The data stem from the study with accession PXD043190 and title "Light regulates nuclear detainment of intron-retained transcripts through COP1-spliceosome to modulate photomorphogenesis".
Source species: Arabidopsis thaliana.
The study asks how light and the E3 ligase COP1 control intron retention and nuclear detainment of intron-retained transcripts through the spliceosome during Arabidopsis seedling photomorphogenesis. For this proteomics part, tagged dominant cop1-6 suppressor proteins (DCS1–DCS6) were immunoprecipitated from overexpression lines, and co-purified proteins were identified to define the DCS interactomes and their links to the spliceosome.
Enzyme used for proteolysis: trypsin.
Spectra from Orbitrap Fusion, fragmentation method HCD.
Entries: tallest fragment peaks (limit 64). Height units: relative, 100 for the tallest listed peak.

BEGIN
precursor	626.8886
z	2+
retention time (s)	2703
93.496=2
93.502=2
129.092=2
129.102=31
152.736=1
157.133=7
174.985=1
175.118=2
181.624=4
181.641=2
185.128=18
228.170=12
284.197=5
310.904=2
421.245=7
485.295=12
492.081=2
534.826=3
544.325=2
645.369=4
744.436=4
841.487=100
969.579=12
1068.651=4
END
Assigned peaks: 175.118 y1 +R, 544.325 y5, 645.369 y6 +T, 744.436 y7 +V, 841.487 y8 +P, 421.245 y8²⁺, 969.579 y9 +K, 485.295 y9²⁺, 1068.651 y10 +V, 534.826 y10²⁺, 185.128 b2 +AL, 284.197 b3 +V, 157.133 a2, 228.170 internal VK
Best candidate: ALVKPVTVNVGR
Chance of being right: 99%
Close rivals: none found
Modifications: none
Share of listed intensity explained: 79%
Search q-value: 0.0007
Cleavage: one end was not made by the enzyme
Residues the ladder does not order: A1-L2, V8-G11